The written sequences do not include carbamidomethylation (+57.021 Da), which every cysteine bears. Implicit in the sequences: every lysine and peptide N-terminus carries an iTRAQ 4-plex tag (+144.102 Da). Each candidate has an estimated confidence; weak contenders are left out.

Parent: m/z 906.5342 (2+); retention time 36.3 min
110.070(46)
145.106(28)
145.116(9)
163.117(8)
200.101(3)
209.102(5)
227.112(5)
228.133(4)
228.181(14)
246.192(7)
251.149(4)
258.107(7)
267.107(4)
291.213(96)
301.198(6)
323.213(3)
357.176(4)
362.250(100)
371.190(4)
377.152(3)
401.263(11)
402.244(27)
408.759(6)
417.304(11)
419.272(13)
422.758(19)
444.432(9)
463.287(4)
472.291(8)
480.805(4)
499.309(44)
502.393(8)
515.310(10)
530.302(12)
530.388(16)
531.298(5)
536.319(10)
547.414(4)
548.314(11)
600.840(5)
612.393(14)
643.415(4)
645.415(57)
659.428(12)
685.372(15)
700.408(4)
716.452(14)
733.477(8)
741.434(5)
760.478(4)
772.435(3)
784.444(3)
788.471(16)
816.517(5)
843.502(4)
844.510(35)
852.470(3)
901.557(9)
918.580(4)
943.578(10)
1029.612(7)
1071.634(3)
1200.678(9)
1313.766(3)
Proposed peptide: KLDAQVQELHAK
Conf.: 0.99
Other contenders: none
Molecular formula: C72[13C]9H138N21[15N]3O22; Theoretical neutral mass: 1811.0631 Da; Precursor error: -5.1 ppm; Cleavages seen: 11 of 11; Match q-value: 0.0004; Species: Homo sapiens
Ion assignments:
110.070(46) immonium H
145.106(28) intact tag
145.116(9) unknown
163.117(8) unknown
200.101(3) internal AQ
209.102(5) internal HA
227.112(5) unknown
228.133(4) internal QV
228.181(14) unknown
246.192(7) unknown
251.149(4) internal LH
258.107(7) internal QE
267.107(4) unknown
291.213(96) y1
301.198(6) unknown
323.213(3) unknown
357.176(4) internal VQE
362.250(100) y2
371.190(4) internal QEL
377.152(3) unknown
401.263(11) unknown
402.244(27) unknown
408.759(6) unknown
417.304(11) b1
419.272(13) unknown
422.758(19) unknown
444.432(9) unknown
463.287(4) b6-H2O^2+
472.291(8) b6^2+
480.805(4) unknown
499.309(44) y3
502.393(8) a2
515.310(10) unknown
530.302(12) unknown
530.388(16) b2
531.298(5) unknown
536.319(10) b7^2+
547.414(4) unknown
548.314(11) unknown
600.840(5) b8^2+
612.393(14) y4
643.415(4) unknown
645.415(57) b3
659.428(12) unknown
685.372(15) unknown
700.408(4) unknown
716.452(14) b4
733.477(8) unknown
741.434(5) y5
760.478(4) unknown
772.435(3) unknown
784.444(3) unknown
788.471(16) unknown
816.517(5) a5
843.502(4) unknown
844.510(35) b5
852.470(3) y6-NH3
901.557(9) unknown
918.580(4) unknown
943.578(10) b6
1029.612(7) unknown
1071.634(3) b7
1200.678(9) b8
1313.766(3) b9

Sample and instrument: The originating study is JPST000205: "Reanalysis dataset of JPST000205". The sample originates from Homo sapiens. Sample conditions: strain: HCT116; material: cells; health: colorectal cancer; itraq mix: metastatic clone (116, 117) vs non-metastatic parent clone (114, 115). The sample was digested using trypsin. Data were collected on LTQ Orbitrap Velos.